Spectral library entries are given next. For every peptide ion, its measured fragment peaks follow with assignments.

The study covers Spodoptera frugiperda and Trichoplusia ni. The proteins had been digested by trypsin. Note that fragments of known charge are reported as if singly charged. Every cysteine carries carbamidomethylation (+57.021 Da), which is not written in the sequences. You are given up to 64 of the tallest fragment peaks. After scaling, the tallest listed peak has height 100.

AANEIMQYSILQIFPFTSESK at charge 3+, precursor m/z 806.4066
m=120.081 i=15 [immonium F]
m=123.273 i=3
m=124.764 i=3
m=129.103 i=3 [y1-H2O]
m=132.601 i=3
m=166.070 i=3
m=179.373 i=3
m=192.265 i=3
m=197.303 i=4
m=214.155 i=4 [int(LQ-CO)]
m=234.144 i=4 [y2]
m=242.150 i=16 [int(LQ)]
m=244.091 i=8 [int(NE)]
m=245.129 i=5 [int(FP)]
m=279.975 i=4
m=355.237 i=4 [int(ILQ)]
m=381.758 i=4
m=386.169 i=13 [b4]
m=398.199 i=7 [y7(2+)]
m=499.253 i=8 [b5]
m=551.271 i=7 [y5]
m=630.300 i=6 [b6]
m=758.355 i=5 [b7]
m=795.391 i=100 [y7]
m=812.338 i=4
m=921.423 i=12 [b8]
m=942.459 i=75 [y8]
m=1055.543 i=28 [y9]
m=1103.524 i=13 [b10-H2O]
m=1166.574 i=8 [y10-NH3]
m=1296.684 i=6 [y11]
m=1373.771 i=4
m=1989.562 i=12
Est. probability: 99%

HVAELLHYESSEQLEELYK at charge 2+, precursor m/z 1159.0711
m=129.925 i=9
m=146.761 i=9
m=147.113 i=17 [y1]
m=147.364 i=9
m=152.866 i=8
m=161.761 i=10
m=178.208 i=28
m=190.141 i=12
m=209.140 i=49 [a2]
m=237.134 i=71 [b2]
m=310.176 i=48 [y2]
m=372.179 i=13 [int(LEE)]
m=423.266 i=13 [y3]
m=437.216 i=51 [b4]
m=550.301 i=54 [b5]
m=552.307 i=20 [y4]
m=564.316 i=16
m=612.020 i=11
m=635.394 i=20
m=663.384 i=55 [b6]
m=679.981 i=12
m=681.357 i=16 [y5]
m=762.367 i=47 [b13(2+)]
m=762.860 i=20
m=800.443 i=44 [b7]
m=818.906 i=42 [b14(2+)]
m=883.435 i=42 [b15(2+)]
m=883.926 i=25
m=947.939 i=16 [b16(2+)]
m=948.428 i=21
m=963.506 i=18 [b8]
m=1062.249 i=12
m=1092.540 i=23 [b9]
m=1263.260 i=16
m=1354.634 i=43 [y11]
m=1517.704 i=40 [y12]
m=1523.734 i=17 [b13]
m=1654.755 i=100 [y13]
m=1894.892 i=16 [b16]
Est. probability: 99%

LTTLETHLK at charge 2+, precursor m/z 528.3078
m=129.102 i=1 [y1-H2O]
m=130.086 i=2 [y1-NH3]
m=142.123 i=2
m=147.114 i=1 [y1]
m=147.414 i=2
m=147.421 i=1
m=169.133 i=1
m=175.120 i=3
m=187.145 i=11 [a2]
m=197.129 i=3 [b2-H2O]
m=200.104 i=4
m=215.140 i=7 [b2]
m=257.166 i=1
m=260.199 i=1 [y2]
m=298.179 i=4 [b3-H2O]
m=343.073 i=3
m=379.241 i=1
m=397.254 i=3 [y3]
m=412.238 i=1 [y7-H2O(2+)]
m=421.248 i=2 [y7(2+)]
m=453.759 i=4
m=484.287 i=1
m=498.302 i=6 [y4]
m=510.311 i=2
m=582.289 i=1
m=627.347 i=12 [y5]
m=695.378 i=1
m=740.436 i=12 [y6]
m=796.413 i=1 [b7]
m=841.480 i=24 [y7]
m=942.532 i=8 [y8]
m=943.522 i=1
m=1055.641 i=100
Est. probability: 99%

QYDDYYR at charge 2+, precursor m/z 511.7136
m=129.102 i=4
m=136.076 i=38 [immonium Y]
m=141.102 i=8
m=147.112 i=6
m=150.395 i=5
m=162.318 i=6
m=169.097 i=19
m=175.119 i=36 [y1]
m=177.818 i=5
m=218.134 i=6
m=227.452 i=5
m=241.184 i=6
m=243.134 i=7
m=246.124 i=26
m=247.108 i=53
m=264.137 i=8 [a2]
m=271.392 i=6
m=275.104 i=9 [b2-NH3]
m=283.104 i=25
m=338.183 i=31 [y2]
m=347.167 i=12
m=394.978 i=7
m=446.237 i=45
m=475.729 i=12
m=488.745 i=24
m=489.253 i=11
m=501.247 i=56 [y3]
m=524.232 i=6
m=609.298 i=41
m=616.274 i=32 [y4]
m=633.296 i=7
m=643.319 i=21
m=674.836 i=8
m=704.326 i=6
m=705.324 i=7
m=706.339 i=7
m=714.283 i=9
m=722.384 i=11
m=731.302 i=85 [y5]
m=740.371 i=47
m=744.689 i=6
m=763.045 i=5
m=837.895 i=7
m=853.402 i=12
m=891.421 i=35
m=892.435 i=11
m=894.368 i=10 [y6]
m=1004.406 i=100
Est. probability: 99%

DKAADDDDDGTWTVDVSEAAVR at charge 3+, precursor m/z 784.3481
m=129.103 i=5
m=130.065 i=34
m=159.092 i=37 [immonium W]
m=173.129 i=10 [int(TV-CO)]
m=175.119 i=5 [y1]
m=201.123 i=4 [int(TV)]
m=226.120 i=4 [b2-H2O]
m=244.130 i=4 [b2]
m=274.188 i=4 [y2]
m=295.056 i=2
m=305.193 i=3
m=315.167 i=3 [b3]
m=316.150 i=5 [int(TVD)]
m=333.178 i=3
m=337.389 i=3
m=345.223 i=3 [y3]
m=378.126 i=4
m=387.140 i=3
m=416.262 i=12 [y4]
m=545.305 i=18 [y5]
m=630.251 i=3
m=632.337 i=57 [y6]
m=731.400 i=33 [y7]
m=828.422 i=3 [y8-H2O]
m=846.436 i=100 [y8]
m=945.498 i=48 [y9]
m=961.356 i=4 [b9]
m=1003.475 i=5
m=1034.874 i=3
m=1046.538 i=26 [y10]
m=1047.568 i=10
m=1101.390 i=13 [b11-H2O]
m=1102.414 i=4
m=1119.396 i=17 [b11]
m=1232.616 i=3 [y11]
m=1259.463 i=21
m=1277.508 i=4
Est. probability: 99%